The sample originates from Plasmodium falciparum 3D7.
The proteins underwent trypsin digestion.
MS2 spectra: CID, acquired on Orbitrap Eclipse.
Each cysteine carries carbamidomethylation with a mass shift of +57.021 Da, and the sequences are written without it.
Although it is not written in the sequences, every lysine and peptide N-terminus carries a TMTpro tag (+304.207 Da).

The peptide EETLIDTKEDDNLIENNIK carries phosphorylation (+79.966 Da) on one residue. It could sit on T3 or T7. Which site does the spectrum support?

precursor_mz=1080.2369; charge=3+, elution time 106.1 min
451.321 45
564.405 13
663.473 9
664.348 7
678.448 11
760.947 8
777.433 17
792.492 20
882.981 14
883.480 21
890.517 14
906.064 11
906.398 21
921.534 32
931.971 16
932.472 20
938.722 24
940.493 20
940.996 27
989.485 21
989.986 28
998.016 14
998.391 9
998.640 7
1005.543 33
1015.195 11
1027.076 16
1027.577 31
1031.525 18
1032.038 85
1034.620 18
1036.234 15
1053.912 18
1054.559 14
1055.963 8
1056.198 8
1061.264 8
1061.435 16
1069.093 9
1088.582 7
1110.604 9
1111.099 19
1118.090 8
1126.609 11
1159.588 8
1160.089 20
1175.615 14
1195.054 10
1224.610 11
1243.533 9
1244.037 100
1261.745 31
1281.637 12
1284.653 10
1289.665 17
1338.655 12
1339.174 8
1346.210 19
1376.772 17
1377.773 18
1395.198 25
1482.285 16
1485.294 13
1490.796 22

T7 carries the modification: EETLIDT(+79.97)KEDDNLIENNIK. The ions b4 at 777.433, b5 at 890.517 and b6 at 1005.543 fit T7 and not T3.

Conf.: very high
Explained peaks:
451.32,y1
564.41,y2
678.45,y3
792.49,y4
921.53,y5
1034.62,y6
1261.75,y8
1376.77,y9
1027.08,y12^2+
664.35,b3
777.43,b4
890.52,b5
1005.54,b6
931.97,b10^2+
989.49,b11^2+
1159.59,b14^2+
1088.58,b7-H3PO4
760.95,b8-H3PO4^2+
882.98,b10-H3PO4^2+
940.49,b11-H3PO4^2+
1110.60,b14-H3PO4^2+
883.48,b10-H3PO4^2+ isotope
932.47,b10^2+ isotope
941.00,b11-H3PO4^2+ isotope
989.99,b11^2+ isotope
1027.58,y12^2+ isotope
1111.10,b14-H3PO4^2+ isotope
1160.09,b14^2+ isotope
1377.77,y9 isotope